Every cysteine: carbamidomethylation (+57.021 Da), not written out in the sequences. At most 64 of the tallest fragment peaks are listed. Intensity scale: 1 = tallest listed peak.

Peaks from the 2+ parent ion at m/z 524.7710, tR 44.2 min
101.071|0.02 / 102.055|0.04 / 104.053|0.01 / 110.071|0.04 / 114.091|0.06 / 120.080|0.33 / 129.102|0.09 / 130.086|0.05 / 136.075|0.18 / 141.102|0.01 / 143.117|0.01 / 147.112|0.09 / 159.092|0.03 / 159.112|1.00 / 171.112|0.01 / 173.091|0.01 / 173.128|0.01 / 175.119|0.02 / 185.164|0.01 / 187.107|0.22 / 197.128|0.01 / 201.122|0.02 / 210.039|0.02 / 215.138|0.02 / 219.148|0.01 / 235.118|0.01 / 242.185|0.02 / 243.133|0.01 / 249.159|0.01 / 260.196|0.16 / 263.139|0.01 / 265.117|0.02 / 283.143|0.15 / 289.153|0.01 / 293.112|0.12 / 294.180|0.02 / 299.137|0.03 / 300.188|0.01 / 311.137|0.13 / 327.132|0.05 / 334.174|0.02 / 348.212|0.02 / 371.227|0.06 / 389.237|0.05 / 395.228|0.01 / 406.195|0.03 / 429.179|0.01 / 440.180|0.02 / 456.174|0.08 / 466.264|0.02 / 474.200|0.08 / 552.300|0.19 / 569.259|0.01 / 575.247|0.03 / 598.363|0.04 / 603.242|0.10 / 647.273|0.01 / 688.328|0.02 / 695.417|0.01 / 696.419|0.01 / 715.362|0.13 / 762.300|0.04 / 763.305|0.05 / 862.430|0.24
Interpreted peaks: 147.112 y1; 260.196 y2; 389.237 y3; 552.300 y4; 715.362 y5; 862.430 y6; 187.107 b2; 334.174 b3; 129.102 y1-H2O; 130.086 y1-NH3; 242.185 y2-H2O; 371.227 y3-H2O; 159.112 a2; 215.138 int EI-CO; 243.133 int EI; 265.117 int YE-CO; 283.143 int FY-CO; 293.112 int YE; 299.137 int YY-CO; 311.137 int FY; 327.132 int YY; 406.195 int YEI; 456.174 int YYE; 474.200 int FYY; 569.259 int YYEI; 603.242 int FYYE; 102.055 imm(E); 120.080 imm(F); 136.075 imm(Y)
Putative IDs:
#1 SVFYYEIK (prob. 99%)
Elemental formula: C52H73N9O14
Theoretical neutral mass: 1047.5277 Da
Precursor mass error: -0.2 ppm
Cleavages seen: 6 of 7
Protein match: 14-3-3-like protein 2 (LOC116301142, A0A6P8IGQ7)
Residues: 182-189
Termini: one end was not made by the enzyme
Order not shown by the fragments: S1-V2

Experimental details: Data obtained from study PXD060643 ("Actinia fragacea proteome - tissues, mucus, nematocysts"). Species of origin: Actinia fragacea. The sample: extract: SDT buffer protein extract, trypsin digest. Enzyme used for proteolysis: trypsin. Peptides were fragmented with HCD and the spectra were recorded on Q Exactive HF.